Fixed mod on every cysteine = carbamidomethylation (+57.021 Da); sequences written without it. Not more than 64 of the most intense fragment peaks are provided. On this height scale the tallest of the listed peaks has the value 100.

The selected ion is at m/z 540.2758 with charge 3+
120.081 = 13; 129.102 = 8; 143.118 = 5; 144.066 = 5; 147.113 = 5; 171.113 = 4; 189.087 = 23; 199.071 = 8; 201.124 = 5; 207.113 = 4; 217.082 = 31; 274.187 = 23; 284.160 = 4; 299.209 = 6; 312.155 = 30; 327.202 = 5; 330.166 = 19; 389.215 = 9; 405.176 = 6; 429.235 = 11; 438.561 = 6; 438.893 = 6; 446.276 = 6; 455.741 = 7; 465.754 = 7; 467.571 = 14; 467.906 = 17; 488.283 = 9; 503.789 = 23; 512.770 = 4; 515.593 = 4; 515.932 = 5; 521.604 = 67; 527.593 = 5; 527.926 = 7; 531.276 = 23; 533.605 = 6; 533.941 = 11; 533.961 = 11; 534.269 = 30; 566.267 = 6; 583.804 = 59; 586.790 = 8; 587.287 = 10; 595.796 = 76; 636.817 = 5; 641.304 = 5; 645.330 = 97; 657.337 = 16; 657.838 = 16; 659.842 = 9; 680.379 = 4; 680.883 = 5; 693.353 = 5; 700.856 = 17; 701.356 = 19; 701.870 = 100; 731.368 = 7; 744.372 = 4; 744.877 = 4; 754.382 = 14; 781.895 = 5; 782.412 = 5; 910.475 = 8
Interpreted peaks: 189.09 a2; 199.07 b2-H2O; 217.08 b2; 274.19 y2; 312.16 b3-H2O; 330.17 b3; 389.22 y3; 429.24 b4; 465.75 y8^2; 488.28 y4; 531.28 y9^2; 534.27 precursor-H2O^3; 566.27 b10^2; 586.79 y10-H2O^2; 587.29 y10-NH3^2; 595.80 y10^2; 636.82 y11-NH3^2; 645.33 y11^2; 693.35 y12-NH3^2; 701.87 y12^2; 731.37 y6
Ranked matches:
- DTLVEMAKNEVDVR (confidence 99%)
Mods: none
Monoisotopic mass: 1617.8032 Da
Precursor neutral mass: 1617.806 Da
Order not shown by the fragments: D1-T2, A7-K8, N9-E10, V13-R14

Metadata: Sample conditions: run type: standard. Fragmentation mode: HCD. The sample consists of synthetic peptides.